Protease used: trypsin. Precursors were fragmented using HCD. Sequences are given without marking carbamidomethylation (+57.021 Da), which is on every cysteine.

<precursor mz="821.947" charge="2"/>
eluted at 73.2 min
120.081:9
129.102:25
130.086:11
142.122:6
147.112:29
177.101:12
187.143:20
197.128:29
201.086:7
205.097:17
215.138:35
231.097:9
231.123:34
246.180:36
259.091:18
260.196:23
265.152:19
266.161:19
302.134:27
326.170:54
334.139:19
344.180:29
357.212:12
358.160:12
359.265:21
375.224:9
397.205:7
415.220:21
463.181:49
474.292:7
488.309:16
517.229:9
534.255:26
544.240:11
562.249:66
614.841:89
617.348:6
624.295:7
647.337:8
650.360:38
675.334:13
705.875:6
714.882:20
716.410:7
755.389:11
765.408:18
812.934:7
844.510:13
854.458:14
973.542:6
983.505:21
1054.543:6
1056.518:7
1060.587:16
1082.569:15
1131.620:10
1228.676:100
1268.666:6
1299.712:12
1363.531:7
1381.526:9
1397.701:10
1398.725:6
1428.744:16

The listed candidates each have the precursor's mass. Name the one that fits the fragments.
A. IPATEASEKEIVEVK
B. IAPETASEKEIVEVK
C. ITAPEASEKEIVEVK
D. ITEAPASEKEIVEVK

The answer is ITEAPASEKEIVEVK, option D.

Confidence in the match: almost certain, 99%
Labelled peaks: 129.10 is y1-H2O, 130.09 is y1-NH3, 147.11 is y1, 187.14 is a2, 197.13 is b2-H2O, 201.09 is int EA, 215.14 is b2, 231.10 is int TE, 246.18 is y2, 302.13 is int TEA, 326.17 is b3-H2O, 344.18 is b3, 357.21 is y3-H2O, 375.22 is y3, 397.21 is b4-H2O, 415.22 is b4, 474.29 is y4, 614.84 is y11++, 650.36 is y12++, 705.88 is y13-H2O++, 714.88 is y13++, 716.41 is y6, 765.41 is y14++, 812.93 is precursor-H2O++, 844.51 is y7, 1056.52 is b10, 1060.59 is y9, 1131.62 is y10, 1228.68 is y11, 1268.67 is b12, 1299.71 is y12, 1397.70 is b13, 1428.74 is y13